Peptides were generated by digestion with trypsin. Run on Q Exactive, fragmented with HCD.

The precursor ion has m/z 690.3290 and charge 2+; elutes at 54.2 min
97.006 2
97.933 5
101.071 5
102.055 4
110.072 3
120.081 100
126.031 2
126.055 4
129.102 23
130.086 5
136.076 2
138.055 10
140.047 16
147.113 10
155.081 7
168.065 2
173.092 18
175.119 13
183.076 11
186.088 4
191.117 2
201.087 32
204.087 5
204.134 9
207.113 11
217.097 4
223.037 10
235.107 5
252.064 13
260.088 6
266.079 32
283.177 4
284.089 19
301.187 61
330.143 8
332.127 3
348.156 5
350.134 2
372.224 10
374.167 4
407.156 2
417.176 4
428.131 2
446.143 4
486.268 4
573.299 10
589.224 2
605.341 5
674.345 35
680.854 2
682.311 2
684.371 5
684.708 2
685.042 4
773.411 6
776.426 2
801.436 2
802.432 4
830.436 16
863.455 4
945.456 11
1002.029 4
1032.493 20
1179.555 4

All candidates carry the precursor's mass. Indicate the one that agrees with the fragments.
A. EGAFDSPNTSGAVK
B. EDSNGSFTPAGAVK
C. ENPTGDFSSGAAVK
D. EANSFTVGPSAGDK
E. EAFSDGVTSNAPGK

Answer: E
Count of matched b and y ions: 2 for A, 1 for B, 1 for C, 3 for D and 14 for E.

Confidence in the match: near certain, 99%
Fragment ions:
* 147.113 = y_1 +K
* 204.134 = y_2 +G
* 301.187 = y_3 +P
* 372.224 = y_4 +A
* 486.268 = y_5 +N
* 573.299 = y_6 +S
* 674.345 = y_7 +T
* 773.411 = y_8 +V
* 830.436 = y_9 +G
* 945.456 = y_10 +D
* 1032.493 = y_11 +S
* 1179.555 = y_12 +F
* 201.087 = b_2 +EA
* 348.156 = b_3 +F
* 129.102 = y_1-H2O
* 130.086 = y_1-NH3
* 283.177 = y_3-H2O
* 183.076 = b_2-H2O
* 330.143 = b_3-H2O
* 417.176 = b_4-H2O
* 589.224 = b_6-H2O
* 102.055 = a_1
* 173.092 = a_2
* 155.081 = internal-PG
* 186.088 = internal-NA
* 207.113 = internal-FS-CO
* 217.097 = internal-FS-H2O
* 235.107 = internal-FS
* 260.088 = internal-SDG
* 332.127 = internal-FSD-H2O
* 350.134 = internal-FSD
* 374.167 = internal-TSNA
* 407.156 = internal-FSDG
* 120.081 = imm(F)